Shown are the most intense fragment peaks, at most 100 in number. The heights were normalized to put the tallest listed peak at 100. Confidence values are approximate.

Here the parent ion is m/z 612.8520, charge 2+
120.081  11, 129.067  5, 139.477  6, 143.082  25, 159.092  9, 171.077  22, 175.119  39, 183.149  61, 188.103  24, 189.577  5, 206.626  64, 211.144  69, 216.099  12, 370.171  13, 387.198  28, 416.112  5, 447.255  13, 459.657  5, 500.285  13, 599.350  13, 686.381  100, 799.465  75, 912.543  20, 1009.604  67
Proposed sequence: NTPLISVLPDR [0.99]
PTMs: none
Chemical formula: C54H93N15O17
Cleavages seen: 8 of 10
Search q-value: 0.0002
Taxon: Pyrococcus furiosus
Observed mass: 1223.689 Da
Peak identities: y1 = 175.119, PL-CO internal = 183.149, a2 = 188.103, PL internal = 211.144, b2 = 216.099, y3-NH3 = 370.171, y3 = 387.198, y4 = 500.285, y5 = 599.350, y6 = 686.381, y7 = 799.465, y8 = 912.543, y9 = 1009.604

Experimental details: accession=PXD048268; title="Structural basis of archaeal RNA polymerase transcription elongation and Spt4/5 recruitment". In terms of species, the sample is from Pyrococcus furiosus. Recorded for this sample: strain: HisOnly; material: His-tag affinity eluate from cell lysate; genotype: plasmid expressing 6xHis-tag only; treatment: pulldown bait: His-tag only (control); time: 12 hours growth; medium: half-strength SME with yeast extract, peptone, pyruvate; setting: 95 °C, anaerobic. Peptides were generated by digestion with trypsin. The instrument was Q Exactive HF.